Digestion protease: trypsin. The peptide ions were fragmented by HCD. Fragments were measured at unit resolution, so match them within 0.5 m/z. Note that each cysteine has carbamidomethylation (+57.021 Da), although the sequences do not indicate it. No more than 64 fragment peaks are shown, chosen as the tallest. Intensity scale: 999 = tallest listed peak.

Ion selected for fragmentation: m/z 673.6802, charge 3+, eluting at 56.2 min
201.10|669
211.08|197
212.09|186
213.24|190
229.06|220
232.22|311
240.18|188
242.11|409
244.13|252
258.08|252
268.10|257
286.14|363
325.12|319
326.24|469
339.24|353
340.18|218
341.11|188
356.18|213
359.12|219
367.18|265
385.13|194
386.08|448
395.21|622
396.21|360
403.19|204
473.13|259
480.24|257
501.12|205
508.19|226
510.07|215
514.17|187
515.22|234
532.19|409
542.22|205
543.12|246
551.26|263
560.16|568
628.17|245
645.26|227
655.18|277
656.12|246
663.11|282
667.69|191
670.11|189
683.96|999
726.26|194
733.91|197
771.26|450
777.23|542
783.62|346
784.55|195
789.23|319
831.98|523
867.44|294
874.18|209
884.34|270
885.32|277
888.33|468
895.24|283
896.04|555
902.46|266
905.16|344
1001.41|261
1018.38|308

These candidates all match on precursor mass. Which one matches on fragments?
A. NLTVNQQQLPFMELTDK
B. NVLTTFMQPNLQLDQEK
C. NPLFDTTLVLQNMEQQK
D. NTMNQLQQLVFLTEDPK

Answer: C (NPLFDTTLVLQNMEQQK).

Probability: 99%
Ions assigned: y(2)-NH3 (258.08), b(3) (325.12), y(3)-H2O (385.13), y(3) (403.19), y(4)-H2O (514.17), y(4) (532.19), y(5) (663.11), parent-H2O^3+ (667.69), b(7)-H2O (771.26), y(6) (777.23), b(7) (789.23), b(8)-H2O (884.34), b(8) (902.46), y(7) (905.16), b(9) (1001.41), y(8) (1018.38)